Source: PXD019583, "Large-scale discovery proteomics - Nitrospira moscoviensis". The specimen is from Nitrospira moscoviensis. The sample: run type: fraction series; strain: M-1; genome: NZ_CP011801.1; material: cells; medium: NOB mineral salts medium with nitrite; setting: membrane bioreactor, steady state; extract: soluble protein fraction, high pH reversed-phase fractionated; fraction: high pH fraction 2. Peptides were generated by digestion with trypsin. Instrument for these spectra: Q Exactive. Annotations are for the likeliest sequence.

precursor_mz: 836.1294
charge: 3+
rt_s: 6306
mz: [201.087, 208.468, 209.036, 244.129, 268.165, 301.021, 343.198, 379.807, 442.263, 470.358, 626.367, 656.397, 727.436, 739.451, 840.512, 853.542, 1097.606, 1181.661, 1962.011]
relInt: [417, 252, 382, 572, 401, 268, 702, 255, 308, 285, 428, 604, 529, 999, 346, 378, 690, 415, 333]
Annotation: 244.13 (y2 +N[Ammonia-loss]K), 343.20 (y3 +V), 442.26 (y4 +V), 656.40 (y6 +TL), 727.44 (y7 +A), 840.51 (y8 +L), 1097.61 (y11 +GEA), 626.37 (b6), 739.45 (b7 +I), 1181.66 (b11), 201.09 (int(AE))
Call: MGKPLVIIAEEVEGEALATLVVN[Ammonia-loss]K (about even, 40%)
Observed mass: 2505.366 Da